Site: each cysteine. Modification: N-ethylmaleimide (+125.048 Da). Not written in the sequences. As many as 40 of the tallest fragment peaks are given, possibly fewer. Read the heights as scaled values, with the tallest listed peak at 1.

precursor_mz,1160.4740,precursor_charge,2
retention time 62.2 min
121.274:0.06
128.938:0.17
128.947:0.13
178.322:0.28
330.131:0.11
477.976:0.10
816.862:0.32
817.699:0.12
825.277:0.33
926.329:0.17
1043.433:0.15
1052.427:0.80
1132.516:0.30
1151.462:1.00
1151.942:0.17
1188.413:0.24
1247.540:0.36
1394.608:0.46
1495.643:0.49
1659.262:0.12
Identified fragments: 1132.516 -> y9, 1247.540 -> y10 +D, 1394.608 -> y11 +F, 1495.643 -> y12 +T, 816.862 -> y13++ +H, 1052.427 -> y17++, 825.277 -> b7, 926.329 -> b8 +T, 1188.413 -> b10 +FD, 1043.433 -> y17-H2O++, 1151.462 -> precursor-H2O++, 1151.942 -> precursor-NH3++
Top candidate: TDGGCEHTFDCTGNVQVMR - good, 90%
Modified residues: only the fixed ones
Elemental formula: C94H142N28O35S3
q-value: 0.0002
Precursor neutral mass: 2318.933 Da

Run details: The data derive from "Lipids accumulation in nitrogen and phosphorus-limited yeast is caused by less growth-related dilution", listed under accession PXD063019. Species listed for the study: Yarrowia lipolytica and Rhodotorula toruloides. Experimental condition: strain: IFO0880; material: cells; method: label-free data-dependent acquisition, Orbitrap Fusion Lumos. Digestion was done with trypsin. Peptides were fragmented with HCD.